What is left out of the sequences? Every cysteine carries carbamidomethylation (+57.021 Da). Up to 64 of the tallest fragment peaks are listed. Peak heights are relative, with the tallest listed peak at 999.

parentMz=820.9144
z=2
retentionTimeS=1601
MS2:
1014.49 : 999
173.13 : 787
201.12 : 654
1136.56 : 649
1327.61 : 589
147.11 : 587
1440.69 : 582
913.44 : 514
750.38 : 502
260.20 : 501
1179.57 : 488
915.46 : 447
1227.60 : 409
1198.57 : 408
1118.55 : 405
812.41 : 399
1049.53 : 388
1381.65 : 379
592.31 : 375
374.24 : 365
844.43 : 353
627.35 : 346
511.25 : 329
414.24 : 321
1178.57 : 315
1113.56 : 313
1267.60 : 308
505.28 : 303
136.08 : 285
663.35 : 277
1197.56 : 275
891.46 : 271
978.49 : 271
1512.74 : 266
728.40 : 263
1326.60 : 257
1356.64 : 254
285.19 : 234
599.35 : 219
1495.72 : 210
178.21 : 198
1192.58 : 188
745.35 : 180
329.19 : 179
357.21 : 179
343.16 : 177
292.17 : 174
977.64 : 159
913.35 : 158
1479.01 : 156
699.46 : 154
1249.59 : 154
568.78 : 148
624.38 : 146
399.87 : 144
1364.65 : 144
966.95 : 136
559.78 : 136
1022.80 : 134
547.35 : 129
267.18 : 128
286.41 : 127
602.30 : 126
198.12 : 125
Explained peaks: 1014.49: y(9), 173.13: int. VT-28, 201.12: int. VT, 1136.56: b(11), 147.11: y(1), 913.44: y(8), 750.38: y(7), 260.20: y(2), 1227.60: y(11), 1118.55: b(11)-18, 812.41: precursor-17(2+), 1049.53: b(10), 1381.65: b(13), 592.31: y(5), 374.24: y(3), 627.35: b(6), 511.25: b(5)-17, 414.24: b(4), 1113.56: y(10), 1267.60: b(12), 505.28: y(4), 136.08: imm Y, 663.35: y(6), 891.46: b(8), 978.49: b(9), 1512.74: y(14), 728.40: b(7), 1356.64: y(12), 285.19: b(3), 599.35: a(6), 1495.72: y(14)-17, 357.21: y(3)-17, 343.16: int. VEN, 1249.59: b(12)-18, 568.78: b(11)(2+), 559.78: b(11)-18(2+), 267.18: b(3)-18
ID: KGVENVTYSASMNLK
Estimated probability: 90%
Competing matches: -
Elemental formula: C70H117N19O24S; Precursor mass error: -5.9 ppm; Intensity explained: 67%; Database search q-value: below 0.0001; From protein: Uncharacterized protein (Fjoh_0601, A5FMD1); Protein's organism: Flavobacterium johnsoniae

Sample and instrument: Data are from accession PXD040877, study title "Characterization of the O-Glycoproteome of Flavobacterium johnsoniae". The sample material stems from Flavobacterium johnsoniae UW101. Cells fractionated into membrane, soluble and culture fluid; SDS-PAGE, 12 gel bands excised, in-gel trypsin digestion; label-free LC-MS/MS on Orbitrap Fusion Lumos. Sample conditions: strain: UW101; extract: SDS-PAGE gel bands, trypsin digest. Enzymatic digestion was performed using trypsin. Spectra were acquired on Orbitrap Fusion Lumos.